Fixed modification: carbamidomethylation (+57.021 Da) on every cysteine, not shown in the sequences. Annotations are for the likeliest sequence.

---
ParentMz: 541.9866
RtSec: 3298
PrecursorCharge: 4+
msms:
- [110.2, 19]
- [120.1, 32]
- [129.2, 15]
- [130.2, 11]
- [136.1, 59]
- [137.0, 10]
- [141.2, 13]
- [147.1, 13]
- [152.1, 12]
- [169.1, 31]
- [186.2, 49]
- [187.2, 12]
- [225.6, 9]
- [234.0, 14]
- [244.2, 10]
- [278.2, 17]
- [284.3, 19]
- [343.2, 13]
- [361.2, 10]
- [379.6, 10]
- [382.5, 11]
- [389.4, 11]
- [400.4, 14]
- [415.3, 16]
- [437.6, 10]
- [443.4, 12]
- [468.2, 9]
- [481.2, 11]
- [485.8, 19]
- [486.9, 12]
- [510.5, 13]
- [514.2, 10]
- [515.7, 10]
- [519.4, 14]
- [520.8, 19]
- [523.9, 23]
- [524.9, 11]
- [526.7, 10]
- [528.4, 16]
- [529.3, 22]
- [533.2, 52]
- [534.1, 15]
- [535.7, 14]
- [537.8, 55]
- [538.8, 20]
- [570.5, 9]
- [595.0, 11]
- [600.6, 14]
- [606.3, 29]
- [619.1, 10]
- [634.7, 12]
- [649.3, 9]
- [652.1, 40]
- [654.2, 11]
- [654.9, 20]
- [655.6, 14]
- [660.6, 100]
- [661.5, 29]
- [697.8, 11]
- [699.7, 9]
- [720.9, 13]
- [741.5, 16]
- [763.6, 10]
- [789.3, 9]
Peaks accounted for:
| m/z | ion |
|---|---|
| 110.2 | immonium H |
| 120.1 | immonium F |
| 136.1 | immonium Y |
| 147.1 | y1 |
| 169.1 | b2-NH3 |
| 186.2 | b2 |
| 284.3 | y2 |
| 415.3 | y3 |
| 528.4 | y4 |
| 652.1 | y11++ |
| 660.6 | y16+++ |
Possible identities:
- GQYNFDHPDAFDNDLMHK with an M+1 precursor (prob. 0.80)
- GQYNFDHPDAFDN[Deamidated]DLMHK (prob. 0.10)
A deamidated peptide is hard to tell from a heavier isotope of the unmodified one.
Protein match: Uridine-cytidine kinase 1 (Uck1, P52623)
Protein positions: 82-99
Species: Mus musculus

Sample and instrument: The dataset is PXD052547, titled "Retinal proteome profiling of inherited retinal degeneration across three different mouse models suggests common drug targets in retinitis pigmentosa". The sample was sourced from Mus musculus. Recorded for this sample: material: retina; genotype: RhoP23H/WT heterozygous; health: retinitis pigmentosa model (autosomal dominant). The peptides result from digestion with trypsin. The peptide ions were fragmented by HCD; the mass spectrometer was Orbitrap Fusion Lumos. MS2 resolution: low (0.5 m/z tolerance).